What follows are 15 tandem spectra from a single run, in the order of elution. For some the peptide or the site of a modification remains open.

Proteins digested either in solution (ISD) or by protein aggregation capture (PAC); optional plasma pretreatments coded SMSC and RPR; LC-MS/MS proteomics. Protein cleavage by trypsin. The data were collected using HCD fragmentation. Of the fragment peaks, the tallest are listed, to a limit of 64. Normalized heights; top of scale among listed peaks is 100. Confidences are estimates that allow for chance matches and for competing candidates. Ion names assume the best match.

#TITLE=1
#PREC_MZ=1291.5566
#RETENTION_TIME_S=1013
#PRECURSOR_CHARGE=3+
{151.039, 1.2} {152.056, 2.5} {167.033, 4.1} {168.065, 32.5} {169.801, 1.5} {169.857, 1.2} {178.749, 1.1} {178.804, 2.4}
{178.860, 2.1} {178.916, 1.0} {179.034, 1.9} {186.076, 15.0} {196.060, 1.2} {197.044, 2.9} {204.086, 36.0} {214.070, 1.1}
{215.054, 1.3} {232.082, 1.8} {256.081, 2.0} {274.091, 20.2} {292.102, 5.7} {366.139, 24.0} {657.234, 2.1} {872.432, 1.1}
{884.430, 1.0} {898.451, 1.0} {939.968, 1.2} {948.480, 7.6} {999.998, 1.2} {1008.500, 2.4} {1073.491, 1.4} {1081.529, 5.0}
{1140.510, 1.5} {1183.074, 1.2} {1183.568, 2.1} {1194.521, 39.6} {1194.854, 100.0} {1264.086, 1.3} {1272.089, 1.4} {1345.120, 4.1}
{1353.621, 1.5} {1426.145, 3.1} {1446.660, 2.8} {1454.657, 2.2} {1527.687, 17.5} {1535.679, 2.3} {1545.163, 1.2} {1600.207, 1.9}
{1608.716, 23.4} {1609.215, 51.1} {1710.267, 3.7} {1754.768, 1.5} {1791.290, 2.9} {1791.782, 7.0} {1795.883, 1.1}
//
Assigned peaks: -
Assignment: no reliable match

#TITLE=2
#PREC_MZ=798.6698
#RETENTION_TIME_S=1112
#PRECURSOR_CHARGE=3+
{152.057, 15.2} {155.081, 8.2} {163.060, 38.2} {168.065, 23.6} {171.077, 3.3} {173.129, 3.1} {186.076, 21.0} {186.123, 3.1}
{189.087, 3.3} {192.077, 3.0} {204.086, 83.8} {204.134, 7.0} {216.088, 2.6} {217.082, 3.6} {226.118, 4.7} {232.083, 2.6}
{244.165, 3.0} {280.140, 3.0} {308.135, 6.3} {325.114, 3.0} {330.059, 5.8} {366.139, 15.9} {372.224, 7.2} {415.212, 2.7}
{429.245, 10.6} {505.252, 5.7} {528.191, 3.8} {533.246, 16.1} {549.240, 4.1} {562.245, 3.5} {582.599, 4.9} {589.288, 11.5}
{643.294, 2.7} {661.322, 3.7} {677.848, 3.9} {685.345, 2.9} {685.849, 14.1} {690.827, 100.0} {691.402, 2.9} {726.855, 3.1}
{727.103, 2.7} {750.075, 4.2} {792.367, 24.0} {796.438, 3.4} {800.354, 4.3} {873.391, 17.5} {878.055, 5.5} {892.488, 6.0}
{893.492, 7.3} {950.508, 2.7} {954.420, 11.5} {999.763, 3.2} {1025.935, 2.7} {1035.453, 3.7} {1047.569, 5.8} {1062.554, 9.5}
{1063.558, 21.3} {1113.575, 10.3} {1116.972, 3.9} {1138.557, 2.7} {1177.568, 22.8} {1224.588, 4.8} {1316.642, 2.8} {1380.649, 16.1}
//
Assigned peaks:
ion	m/z
y3+	415.212
y4+	562.245
y5+	661.322
HexNAc-2H2O	168.065
HexNAc-H2O	186.076
HexNAc	204.086
HexHexNAc	366.139
Hex2HexNAc	528.191
Y3+++	582.599
Y0++	589.288
Y1++	690.827
Y2++	792.367
Y3++	873.391
Y4++	954.420
Y5++	1035.453
Y0+	1177.568
Y1+	1380.649
int. ST-H2O	171.077
int. ST	189.087
Assignment: N(+1216.42)STTLVM(+15.99)HMK (prob. 0.90)

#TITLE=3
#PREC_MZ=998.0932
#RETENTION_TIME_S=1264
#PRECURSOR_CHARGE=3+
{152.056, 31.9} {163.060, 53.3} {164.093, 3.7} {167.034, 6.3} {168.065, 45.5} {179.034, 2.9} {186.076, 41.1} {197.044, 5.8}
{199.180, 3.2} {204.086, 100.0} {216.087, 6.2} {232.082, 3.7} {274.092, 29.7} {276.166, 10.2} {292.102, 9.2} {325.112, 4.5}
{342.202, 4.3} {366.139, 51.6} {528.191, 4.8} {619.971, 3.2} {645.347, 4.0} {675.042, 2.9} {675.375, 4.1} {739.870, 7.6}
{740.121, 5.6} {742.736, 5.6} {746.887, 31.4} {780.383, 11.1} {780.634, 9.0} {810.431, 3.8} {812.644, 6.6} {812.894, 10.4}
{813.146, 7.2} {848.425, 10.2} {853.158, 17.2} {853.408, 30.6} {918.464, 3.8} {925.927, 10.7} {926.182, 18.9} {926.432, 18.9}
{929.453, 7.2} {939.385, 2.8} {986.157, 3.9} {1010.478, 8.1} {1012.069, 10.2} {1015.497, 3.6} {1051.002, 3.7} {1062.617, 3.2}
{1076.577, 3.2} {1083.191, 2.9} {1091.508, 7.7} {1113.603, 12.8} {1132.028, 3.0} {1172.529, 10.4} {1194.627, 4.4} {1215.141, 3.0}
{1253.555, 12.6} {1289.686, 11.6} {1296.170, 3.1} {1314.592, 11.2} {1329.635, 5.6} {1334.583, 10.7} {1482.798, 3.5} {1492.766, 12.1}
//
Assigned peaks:
ion	m/z
y9+	1076.577
b9+	1015.497
y5-H2O+	645.347
HexNAc-2H2O	168.065
HexNAc-H2O	186.076
HexNAc	204.086
HexHexNAc	366.139
Hex2HexNAc	528.191
Y3+++	619.971
Y1++	746.887
Y2++	848.425
Y3++	929.453
Y4++	1010.478
Y5++	1091.508
Y0+	1289.686
Y1+	1492.766
Assignment: NVTAQIC(+57.02)IDKK with an N-glycan of about 1703 Da, composition not settled (prob. 0.90)

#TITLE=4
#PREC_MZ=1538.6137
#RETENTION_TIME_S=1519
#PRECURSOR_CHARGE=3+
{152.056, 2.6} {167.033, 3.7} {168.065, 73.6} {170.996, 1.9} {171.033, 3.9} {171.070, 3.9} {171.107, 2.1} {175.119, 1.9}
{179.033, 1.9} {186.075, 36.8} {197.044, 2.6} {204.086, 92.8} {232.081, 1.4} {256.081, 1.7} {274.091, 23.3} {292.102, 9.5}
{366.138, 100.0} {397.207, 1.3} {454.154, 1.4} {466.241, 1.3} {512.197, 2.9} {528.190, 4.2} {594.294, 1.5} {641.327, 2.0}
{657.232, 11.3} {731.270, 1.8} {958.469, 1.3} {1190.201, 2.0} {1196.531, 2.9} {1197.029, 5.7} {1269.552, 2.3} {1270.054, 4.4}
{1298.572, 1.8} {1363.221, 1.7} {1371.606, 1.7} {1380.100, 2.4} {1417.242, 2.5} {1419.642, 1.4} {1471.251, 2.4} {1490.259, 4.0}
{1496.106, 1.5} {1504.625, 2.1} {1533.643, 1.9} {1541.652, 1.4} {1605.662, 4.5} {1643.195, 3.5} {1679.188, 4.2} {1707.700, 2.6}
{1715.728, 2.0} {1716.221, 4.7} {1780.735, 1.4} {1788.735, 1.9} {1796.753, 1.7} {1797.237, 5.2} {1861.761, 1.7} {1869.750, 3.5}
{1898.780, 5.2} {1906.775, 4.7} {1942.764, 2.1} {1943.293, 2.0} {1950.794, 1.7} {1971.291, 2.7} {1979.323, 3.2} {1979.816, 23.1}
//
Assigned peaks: -
Assignment: unassigned

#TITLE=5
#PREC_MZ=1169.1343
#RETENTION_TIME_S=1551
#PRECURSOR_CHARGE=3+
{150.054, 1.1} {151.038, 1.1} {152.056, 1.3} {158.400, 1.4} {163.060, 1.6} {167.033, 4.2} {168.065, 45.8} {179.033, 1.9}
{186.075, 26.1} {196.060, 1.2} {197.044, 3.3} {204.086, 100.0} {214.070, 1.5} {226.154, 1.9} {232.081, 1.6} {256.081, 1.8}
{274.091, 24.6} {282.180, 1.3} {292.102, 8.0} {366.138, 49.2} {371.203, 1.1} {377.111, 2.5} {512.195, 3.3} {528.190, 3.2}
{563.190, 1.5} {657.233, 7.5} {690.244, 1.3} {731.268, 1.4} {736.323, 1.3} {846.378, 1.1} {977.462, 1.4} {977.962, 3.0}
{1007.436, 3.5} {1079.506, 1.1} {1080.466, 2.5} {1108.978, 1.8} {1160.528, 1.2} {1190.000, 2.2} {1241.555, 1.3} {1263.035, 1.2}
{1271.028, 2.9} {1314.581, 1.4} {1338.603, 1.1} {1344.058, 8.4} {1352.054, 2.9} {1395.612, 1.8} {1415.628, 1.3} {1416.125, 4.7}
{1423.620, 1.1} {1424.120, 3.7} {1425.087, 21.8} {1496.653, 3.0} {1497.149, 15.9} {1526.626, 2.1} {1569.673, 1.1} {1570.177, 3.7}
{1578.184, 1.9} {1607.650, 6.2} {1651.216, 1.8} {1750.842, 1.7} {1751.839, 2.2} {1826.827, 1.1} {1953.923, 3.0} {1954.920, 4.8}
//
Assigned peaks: -
Assignment: none found

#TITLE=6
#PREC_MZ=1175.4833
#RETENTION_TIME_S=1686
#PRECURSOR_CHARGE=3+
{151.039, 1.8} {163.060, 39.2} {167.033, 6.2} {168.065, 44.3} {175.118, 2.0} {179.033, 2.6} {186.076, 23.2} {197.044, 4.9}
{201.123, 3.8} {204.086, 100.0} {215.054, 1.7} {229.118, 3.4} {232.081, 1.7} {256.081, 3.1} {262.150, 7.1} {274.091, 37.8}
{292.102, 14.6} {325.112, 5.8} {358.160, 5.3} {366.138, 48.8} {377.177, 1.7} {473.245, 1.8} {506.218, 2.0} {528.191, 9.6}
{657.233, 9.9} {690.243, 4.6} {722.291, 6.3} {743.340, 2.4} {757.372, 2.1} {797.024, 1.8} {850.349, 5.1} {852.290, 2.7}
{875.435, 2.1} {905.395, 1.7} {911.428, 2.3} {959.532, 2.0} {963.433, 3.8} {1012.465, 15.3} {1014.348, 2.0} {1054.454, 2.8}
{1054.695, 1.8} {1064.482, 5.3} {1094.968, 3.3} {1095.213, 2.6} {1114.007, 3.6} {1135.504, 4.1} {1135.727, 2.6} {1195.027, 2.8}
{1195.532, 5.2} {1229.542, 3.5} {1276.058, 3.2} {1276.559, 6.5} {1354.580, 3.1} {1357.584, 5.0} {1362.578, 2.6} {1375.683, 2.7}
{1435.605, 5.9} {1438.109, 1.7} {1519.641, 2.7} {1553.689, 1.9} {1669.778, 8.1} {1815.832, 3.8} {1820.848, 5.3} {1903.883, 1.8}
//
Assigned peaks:
ion	m/z
y1+	175.118
y2+	262.150
y3+	377.177
y4+	506.218
y6+	722.291
y7+	850.349
y8+	963.433
y9+	1064.482
b2+	229.118
b3+	358.160
b7+	757.372
a2+	201.123
HexNAc-2H2O	168.065
HexNAc-H2O	186.076
HexNAc	204.086
HexHexNAc	366.138
Hex2HexNAc	528.191
Y3+++	797.024
Y1++	1012.465
Y2++	1114.007
Y3++	1195.027
Y4++	1276.058
Y0+	1820.848
Y3++ isotope	1195.532
Y4++ isotope	1276.559
Assignment: DLEITNATLQSEEDSR with an N-glycan of about 1703 Da, composition not settled, taking the precursor as the M+1 isotope peak (prob. 0.90)

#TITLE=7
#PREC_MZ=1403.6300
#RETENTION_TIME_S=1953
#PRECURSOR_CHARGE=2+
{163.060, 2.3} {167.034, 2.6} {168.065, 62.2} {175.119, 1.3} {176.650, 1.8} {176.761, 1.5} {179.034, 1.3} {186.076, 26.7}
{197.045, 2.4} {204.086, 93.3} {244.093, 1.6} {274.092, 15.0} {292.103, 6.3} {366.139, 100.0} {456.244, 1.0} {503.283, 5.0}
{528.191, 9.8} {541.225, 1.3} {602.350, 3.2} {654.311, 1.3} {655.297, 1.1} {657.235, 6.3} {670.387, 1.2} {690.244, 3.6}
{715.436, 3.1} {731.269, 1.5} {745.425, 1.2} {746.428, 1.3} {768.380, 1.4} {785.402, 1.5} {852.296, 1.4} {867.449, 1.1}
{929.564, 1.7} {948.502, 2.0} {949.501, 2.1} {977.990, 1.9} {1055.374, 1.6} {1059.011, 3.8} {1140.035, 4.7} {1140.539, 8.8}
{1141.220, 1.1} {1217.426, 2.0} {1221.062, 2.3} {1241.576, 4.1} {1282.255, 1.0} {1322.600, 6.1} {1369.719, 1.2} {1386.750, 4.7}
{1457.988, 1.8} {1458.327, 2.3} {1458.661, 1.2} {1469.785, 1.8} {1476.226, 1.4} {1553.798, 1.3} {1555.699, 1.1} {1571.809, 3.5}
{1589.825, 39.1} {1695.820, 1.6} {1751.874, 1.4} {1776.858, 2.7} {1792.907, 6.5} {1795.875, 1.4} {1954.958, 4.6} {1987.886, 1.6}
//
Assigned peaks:
ion	m/z
y4+	503.283
y5+	602.350
y6+	715.436
y8+	929.564
b7+	785.402
b5-H2O+	541.225
b6-H2O+	654.311
b6-NH3+	655.297
b7-NH3+	768.380
b8-NH3+	867.449
HexNAc-2H2O	168.065
HexNAc-H2O	186.076
HexNAc	204.086
HexHexNAc	366.139
Hex2HexNAc	528.191
Y3++	977.990
Y4++	1059.011
Y5++	1140.035
Y0+	1386.750
Y1+	1589.825
Y2+	1792.907
Y3+	1954.958
int. NE	244.093
int. LVNE	456.244
Y5++ isotope	1140.539
Assignment: EVNDTLLVNELK with an N-glycan of about 1420 Da, composition not settled (prob. 0.90)

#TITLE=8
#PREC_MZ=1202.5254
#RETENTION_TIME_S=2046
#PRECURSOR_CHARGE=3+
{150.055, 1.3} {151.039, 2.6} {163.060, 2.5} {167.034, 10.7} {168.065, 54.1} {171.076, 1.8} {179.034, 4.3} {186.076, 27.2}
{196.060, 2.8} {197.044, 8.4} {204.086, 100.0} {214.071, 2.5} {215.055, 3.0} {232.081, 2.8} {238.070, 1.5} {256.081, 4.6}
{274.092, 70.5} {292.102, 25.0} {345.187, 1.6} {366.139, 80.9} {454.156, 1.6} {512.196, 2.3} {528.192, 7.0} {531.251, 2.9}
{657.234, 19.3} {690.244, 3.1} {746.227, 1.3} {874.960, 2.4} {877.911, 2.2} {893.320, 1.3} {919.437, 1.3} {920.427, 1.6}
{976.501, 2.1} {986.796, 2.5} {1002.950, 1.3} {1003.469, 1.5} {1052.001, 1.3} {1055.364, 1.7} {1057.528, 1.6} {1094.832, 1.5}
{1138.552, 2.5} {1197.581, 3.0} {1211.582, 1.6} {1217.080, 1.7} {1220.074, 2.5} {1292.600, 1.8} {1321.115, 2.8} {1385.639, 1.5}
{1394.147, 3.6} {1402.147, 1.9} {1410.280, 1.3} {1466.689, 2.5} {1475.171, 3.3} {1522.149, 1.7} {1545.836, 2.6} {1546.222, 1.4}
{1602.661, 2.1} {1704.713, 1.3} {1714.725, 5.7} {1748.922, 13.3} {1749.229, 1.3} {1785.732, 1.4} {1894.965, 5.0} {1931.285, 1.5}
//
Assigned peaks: -
Assignment: no reliable match

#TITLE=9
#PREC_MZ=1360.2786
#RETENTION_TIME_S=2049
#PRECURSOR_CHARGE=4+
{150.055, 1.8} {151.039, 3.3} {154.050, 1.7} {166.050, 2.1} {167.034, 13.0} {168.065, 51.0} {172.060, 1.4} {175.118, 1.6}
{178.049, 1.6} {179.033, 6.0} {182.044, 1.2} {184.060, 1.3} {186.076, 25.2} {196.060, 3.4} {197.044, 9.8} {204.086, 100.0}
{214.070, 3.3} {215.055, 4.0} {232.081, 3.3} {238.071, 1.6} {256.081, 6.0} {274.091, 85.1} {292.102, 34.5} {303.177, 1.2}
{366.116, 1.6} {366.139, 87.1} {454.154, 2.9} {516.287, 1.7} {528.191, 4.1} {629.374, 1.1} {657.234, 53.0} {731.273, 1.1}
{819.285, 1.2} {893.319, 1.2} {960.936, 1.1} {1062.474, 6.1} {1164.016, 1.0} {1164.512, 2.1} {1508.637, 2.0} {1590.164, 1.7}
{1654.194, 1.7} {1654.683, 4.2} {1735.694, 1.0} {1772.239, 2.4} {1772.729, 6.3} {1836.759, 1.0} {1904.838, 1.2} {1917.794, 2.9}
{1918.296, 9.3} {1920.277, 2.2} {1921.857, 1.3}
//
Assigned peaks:
ion	m/z
y1+	175.118
y2+	303.177
y4+	516.287
y5+	629.374
HexNAc-2H2O	168.065
HexNAc-H2O	186.076
HexNAc	204.086
NeuAc-H2O	274.091
NeuAc	292.102
HexHexNAc	366.139
Hex2HexNAc	528.191
HexHexNAcNeuAc	657.234
Y0++	960.936
Y1++	1062.474
Y2++	1164.016
Y2++ isotope	1164.512
Assignment: QNQC(+57.02)FYNSSYLNVQR with an N-glycan of composition HexNAc6Hex7NeuAc4 (+3517.228 Da); the site is not settled (prob. 0.90)

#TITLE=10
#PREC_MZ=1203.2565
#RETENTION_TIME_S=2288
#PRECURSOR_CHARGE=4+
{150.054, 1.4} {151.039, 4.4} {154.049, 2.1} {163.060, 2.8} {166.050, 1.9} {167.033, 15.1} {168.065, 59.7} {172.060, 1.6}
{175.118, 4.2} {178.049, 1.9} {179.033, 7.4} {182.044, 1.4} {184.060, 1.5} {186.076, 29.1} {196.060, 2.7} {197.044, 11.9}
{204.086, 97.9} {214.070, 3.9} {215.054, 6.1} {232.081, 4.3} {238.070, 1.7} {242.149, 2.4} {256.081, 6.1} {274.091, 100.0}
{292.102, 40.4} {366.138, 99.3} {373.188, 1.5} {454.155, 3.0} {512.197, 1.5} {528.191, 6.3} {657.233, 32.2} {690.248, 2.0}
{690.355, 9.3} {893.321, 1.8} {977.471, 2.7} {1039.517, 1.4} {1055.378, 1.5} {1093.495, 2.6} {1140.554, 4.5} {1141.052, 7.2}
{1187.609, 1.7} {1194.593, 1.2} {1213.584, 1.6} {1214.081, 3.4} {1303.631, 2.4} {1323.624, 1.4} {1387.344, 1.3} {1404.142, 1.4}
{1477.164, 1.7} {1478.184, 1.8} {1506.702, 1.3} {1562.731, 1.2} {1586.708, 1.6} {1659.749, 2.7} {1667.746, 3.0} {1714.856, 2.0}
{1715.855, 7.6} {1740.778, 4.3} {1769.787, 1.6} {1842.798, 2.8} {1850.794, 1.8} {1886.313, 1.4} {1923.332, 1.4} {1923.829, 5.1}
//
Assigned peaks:
ion	m/z
y1+	175.118
b2+	242.149
b3+	373.188
b9+	977.471
b11+	1187.609
HexNAc-2H2O	168.065
HexNAc-H2O	186.076
HexNAc	204.086
NeuAc-H2O	274.091
NeuAc	292.102
HexHexNAc	366.138
HexHexNAcFuc	512.197
Hex2HexNAc	528.191
HexHexNAcNeuAc	657.233
Y1++	1140.554
Y1+Fuc++	1213.584
Y4++	1404.142
Y1++ isotope	1141.052
Y1+Fuc++ isotope	1214.081
Assignment: IQMLSFAGEPLPQNSSMAR carrying about 2733 Da of N-glycan of unsettled composition (prob. 0.90)

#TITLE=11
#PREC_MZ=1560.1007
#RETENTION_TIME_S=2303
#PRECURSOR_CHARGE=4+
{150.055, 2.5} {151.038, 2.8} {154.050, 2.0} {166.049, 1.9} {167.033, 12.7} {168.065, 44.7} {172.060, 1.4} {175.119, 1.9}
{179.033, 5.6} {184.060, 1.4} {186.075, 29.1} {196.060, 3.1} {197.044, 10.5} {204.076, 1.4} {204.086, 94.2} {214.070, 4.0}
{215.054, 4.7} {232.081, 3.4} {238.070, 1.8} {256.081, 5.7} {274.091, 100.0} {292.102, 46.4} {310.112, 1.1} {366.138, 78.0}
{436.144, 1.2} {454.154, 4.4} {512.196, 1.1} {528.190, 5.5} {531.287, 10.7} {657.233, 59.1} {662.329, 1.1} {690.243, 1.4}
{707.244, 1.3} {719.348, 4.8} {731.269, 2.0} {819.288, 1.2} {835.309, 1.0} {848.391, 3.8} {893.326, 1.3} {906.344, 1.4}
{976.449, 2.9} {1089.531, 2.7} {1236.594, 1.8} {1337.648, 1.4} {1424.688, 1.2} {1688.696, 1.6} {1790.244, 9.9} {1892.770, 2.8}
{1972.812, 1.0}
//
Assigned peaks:
ion	m/z
y1+	175.119
y5+	531.287
y6+	662.329
y7+	719.348
y8+	848.391
y9+	976.449
y10+	1089.531
y11+	1236.594
y12+	1337.648
y13+	1424.688
b6+	707.244
b7+	835.309
b8+	906.344
HexNAc-2H2O	168.065
HexNAc-H2O	186.075
HexNAc	204.086
NeuAc-H2O	274.091
NeuAc	292.102
HexHexNAc	366.138
Hex2HexNAc	528.190
HexHexNAcNeuAc	657.233
Y0++	1688.696
Y1++	1790.244
Y3++	1972.812
Assignment: SC(+57.02)GEC(+57.02)IQAGPNC(+57.02)GWC(+57.02)TNSTFLQEGMPTSAR, glycosylated (about 2861 Da of glycan, composition uncertain) (prob. 0.90)

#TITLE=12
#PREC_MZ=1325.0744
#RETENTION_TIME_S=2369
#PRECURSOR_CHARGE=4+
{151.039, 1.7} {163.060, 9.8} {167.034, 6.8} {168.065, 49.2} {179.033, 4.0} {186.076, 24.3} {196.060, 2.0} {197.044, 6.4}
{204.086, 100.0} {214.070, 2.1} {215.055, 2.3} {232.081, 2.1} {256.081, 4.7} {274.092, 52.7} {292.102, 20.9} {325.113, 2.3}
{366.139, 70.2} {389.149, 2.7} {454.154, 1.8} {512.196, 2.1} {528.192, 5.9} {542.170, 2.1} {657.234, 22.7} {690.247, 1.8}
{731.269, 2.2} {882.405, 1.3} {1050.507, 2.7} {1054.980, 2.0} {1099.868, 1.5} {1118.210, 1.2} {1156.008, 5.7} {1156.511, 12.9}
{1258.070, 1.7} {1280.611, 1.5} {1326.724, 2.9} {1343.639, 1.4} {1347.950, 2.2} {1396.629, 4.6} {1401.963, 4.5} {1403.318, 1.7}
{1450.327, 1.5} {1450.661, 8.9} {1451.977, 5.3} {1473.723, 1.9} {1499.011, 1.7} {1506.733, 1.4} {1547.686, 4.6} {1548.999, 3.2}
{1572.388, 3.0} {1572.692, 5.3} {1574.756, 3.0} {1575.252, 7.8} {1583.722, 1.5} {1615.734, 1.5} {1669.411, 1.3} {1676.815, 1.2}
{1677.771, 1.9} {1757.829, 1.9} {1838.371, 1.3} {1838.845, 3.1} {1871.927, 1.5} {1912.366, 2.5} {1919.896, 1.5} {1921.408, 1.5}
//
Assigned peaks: -
Assignment: unknown

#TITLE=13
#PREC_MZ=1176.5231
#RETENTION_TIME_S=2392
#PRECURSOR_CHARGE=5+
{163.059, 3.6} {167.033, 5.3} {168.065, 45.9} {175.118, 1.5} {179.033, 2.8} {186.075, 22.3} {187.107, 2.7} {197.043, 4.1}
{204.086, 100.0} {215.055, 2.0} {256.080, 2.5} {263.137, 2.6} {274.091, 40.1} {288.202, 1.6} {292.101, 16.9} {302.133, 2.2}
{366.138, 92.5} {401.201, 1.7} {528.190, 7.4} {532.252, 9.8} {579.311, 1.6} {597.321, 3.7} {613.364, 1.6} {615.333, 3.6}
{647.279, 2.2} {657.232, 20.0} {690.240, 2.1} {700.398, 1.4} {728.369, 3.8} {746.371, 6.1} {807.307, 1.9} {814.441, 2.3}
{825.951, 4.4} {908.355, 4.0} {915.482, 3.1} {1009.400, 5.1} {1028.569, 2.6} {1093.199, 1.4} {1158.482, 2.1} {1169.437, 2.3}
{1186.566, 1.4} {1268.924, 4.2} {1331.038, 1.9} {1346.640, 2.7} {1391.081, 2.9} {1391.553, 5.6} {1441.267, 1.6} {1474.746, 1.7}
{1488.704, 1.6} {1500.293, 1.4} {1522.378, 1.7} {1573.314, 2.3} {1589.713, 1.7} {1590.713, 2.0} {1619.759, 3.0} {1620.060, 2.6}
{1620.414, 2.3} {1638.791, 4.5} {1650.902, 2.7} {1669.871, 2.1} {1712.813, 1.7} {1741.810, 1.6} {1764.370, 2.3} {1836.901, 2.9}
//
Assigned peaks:
ion	m/z
y1+	175.118
y2+	288.202
y5+	613.364
y6+	700.398
y7+	814.441
y8+	915.482
y9+	1028.569
y15+	1650.902
y15++	825.951
b15+	1669.871
HexNAc-2H2O	168.065
HexNAc-H2O	186.075
HexNAc	204.086
NeuAc-H2O	274.091
NeuAc	292.101
HexHexNAc	366.138
Hex2HexNAc	528.190
HexHexNAcNeuAc	657.232
Y1++	1500.293
Y1+Fuc++	1573.314
Assignment: RSN(+3081.09)YTPITNVPPEVTVLTNSPVELR with an M+1 precursor (prob. 0.90)

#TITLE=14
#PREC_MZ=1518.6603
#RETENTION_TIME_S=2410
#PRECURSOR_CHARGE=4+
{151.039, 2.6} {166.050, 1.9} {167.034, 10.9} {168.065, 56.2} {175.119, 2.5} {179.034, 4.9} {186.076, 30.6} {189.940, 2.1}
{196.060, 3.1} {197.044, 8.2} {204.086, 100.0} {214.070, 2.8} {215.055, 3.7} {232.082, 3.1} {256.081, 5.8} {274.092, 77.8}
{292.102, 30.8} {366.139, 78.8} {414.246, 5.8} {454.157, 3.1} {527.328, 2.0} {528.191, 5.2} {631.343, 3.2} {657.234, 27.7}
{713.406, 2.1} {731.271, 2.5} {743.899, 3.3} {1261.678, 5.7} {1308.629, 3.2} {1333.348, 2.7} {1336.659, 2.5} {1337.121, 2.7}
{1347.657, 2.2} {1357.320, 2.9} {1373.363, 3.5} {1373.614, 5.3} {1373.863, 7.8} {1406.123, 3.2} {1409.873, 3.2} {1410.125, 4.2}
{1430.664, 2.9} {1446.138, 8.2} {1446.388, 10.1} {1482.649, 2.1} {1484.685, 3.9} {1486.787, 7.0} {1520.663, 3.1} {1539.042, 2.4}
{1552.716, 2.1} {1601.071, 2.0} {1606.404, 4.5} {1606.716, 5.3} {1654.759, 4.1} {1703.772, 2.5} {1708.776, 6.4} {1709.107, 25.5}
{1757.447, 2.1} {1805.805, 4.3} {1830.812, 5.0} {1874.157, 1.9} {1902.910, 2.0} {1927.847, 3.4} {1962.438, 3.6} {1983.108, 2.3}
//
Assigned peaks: -
Assignment: unknown

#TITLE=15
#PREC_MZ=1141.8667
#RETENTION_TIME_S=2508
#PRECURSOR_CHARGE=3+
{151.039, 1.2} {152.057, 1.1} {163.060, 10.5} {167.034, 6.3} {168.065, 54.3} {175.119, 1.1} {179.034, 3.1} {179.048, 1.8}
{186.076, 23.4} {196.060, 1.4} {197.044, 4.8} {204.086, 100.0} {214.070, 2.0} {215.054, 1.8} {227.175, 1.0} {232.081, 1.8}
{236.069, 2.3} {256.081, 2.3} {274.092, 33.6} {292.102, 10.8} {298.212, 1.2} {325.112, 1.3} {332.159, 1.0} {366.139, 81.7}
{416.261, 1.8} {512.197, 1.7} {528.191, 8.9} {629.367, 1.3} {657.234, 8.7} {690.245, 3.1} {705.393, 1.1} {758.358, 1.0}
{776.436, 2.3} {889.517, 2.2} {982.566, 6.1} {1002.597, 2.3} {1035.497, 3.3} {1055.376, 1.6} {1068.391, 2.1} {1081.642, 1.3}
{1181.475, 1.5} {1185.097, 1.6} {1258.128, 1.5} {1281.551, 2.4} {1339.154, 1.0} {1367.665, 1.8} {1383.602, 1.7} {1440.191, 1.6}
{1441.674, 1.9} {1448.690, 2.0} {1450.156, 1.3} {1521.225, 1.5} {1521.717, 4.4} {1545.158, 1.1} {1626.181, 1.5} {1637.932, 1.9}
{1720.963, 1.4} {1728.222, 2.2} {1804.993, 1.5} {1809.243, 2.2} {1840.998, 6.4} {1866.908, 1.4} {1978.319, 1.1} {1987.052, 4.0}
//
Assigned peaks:
ion	m/z
y1+	175.119
y3+	416.261
y8+	982.566
y9+	1081.642
HexNAc-2H2O	168.065
HexNAc-H2O	186.076
HexNAc	204.086
HexHexNAc	366.139
Hex2HexNAc	528.191
Y0+	1637.932
Y1+	1840.998
int. LL	227.175
Assignment: NLTEVVPQLLDQLR with an N-glycan of about 1785 Da, composition not settled, taking the precursor as the M+1 isotope peak (prob. 0.90)